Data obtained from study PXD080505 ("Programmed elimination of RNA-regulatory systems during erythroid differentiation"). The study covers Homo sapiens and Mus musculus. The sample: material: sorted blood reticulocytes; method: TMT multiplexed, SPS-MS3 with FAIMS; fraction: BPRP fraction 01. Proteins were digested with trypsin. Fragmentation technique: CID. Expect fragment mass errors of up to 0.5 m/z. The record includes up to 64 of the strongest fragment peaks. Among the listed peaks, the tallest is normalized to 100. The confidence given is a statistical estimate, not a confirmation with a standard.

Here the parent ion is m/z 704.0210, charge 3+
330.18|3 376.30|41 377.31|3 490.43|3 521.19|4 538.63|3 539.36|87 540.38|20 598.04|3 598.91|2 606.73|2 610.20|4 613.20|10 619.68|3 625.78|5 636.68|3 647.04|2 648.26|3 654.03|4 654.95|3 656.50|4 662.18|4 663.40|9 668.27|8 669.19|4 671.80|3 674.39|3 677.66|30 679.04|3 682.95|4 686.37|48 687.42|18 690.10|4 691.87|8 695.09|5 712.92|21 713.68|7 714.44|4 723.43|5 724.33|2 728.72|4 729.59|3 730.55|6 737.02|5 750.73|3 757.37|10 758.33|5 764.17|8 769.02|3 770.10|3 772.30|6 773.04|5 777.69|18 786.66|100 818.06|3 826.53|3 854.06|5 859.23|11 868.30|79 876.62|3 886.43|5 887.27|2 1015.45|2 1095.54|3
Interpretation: NHGMVALGDTVEEAFYK[+229.1629]
Estimated probability: 0.99
Chemical formula: C91[13C]4H145N22[15N]O29S
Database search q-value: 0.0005
Taxon: Mus musculus
Measured neutral mass: 2109.041 Da
Identified fragments:
330.18|3[?] 376.30|41[y1] 377.31|3[y1 M+1] 490.43|3[?] 521.19|4[?] 538.63|3[?] 539.36|87[y2] 540.38|20[y2 M+1] 598.04|3[?] 598.91|2[?] 606.73|2[?] 610.20|4[b6] 613.20|10[b12++] 619.68|3[?] 625.78|5[?] 636.68|3[?] 647.04|2[?] 648.26|3[?] 654.03|4[?] 654.95|3[?] 656.50|4[?] 662.18|4[?] 663.40|9[?] 668.27|8[?] 669.19|4[?] 671.80|3[?] 674.39|3[?] 677.66|30[b13++] 679.04|3[?] 682.95|4[?] 686.37|48[y3] 687.42|18[y3 M+1] 690.10|4[?] 691.87|8[?] 695.09|5[?] 712.92|21[b14++] 713.68|7[?] 714.44|4[?] 723.43|5[b7] 724.33|2[b7 M+1] 728.72|4[?] 729.59|3[?] 730.55|6[?] 737.02|5[?] 750.73|3[?] 757.37|10[y4] 758.33|5[y4 M+1] 764.17|8[?] 769.02|3[?] 770.10|3[?] 772.30|6[?] 773.04|5[?] 777.69|18[y12-H2O++ or b15-H2O++] 786.66|100[y12++ or b15++] 818.06|3[?] 826.53|3[?] 854.06|5[?] 859.23|11[?] 868.30|79[b16++] 876.62|3[?] 886.43|5[y5] 887.27|2[y5 M+1] 1015.45|2[y6] 1095.54|3[b11]